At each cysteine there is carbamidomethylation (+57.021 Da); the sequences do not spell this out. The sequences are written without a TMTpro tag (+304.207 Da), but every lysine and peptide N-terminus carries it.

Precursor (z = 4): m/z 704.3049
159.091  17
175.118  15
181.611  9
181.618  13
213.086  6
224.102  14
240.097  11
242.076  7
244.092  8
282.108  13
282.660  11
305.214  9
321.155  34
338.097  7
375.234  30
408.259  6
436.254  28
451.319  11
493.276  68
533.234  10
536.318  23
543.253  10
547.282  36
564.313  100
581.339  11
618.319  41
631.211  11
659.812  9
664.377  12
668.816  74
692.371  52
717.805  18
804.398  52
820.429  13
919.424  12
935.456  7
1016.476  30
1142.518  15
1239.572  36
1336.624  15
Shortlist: {"MGAQQDDGSDAPPGS[+79.9663]PDWAGDVTR": 0.99}
Molecular formula: C107[13C]7H174N31[15N]2O46PS | Calculated mass: 2813.1925 Da | Error: -0.7 ppm | Cleavages seen: 14 of 23 | Source protein: Rho guanine nucleotide exchange factor 17 (ARHGEF17, Q96PE2) | Residues: 605-628 | Observed mass: 2813.190 Da | Order not shown by the fragments: D7-A11, P12-S15, G20-D21, V22-T23
Peak identities: 564.313: b3+; 668.816: y13-H3PO4++; 493.276: b2+; 804.398: y7+; 692.371: b4+; 618.319: y6+; 1239.572: y12-H3PO4+; 547.282: y5+; 1016.476: y9+; 375.234: y3+; 436.254: b1+; 536.318: a3+; 717.805: y13++; 159.091: imm W; 1142.518: y11-H3PO4+; 1336.624: y13-H3PO4+; 175.118: y1+; 820.429: b5+; 919.424: y8+; 664.377: a4+; 631.211: int. PPGS[+79.9663]PD; 543.253: y10-H3PO4++; 305.214: tag ion; 244.092: int. QD; 935.456: b6+; 213.086: int. PD; 408.259: a1+

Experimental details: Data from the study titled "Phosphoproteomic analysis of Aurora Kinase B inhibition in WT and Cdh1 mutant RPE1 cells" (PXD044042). The sample derives from Homo sapiens. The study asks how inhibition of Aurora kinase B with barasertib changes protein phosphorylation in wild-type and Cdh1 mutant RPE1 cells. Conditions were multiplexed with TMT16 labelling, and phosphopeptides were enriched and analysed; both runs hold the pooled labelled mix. Conditions of this sample: strain: RPE1; material: cells; tmt mix: wild type and Cdh1 mutant, barasertib and untreated. Digestion of the proteins employed trypsin. Acquired on Orbitrap Eclipse with HCD.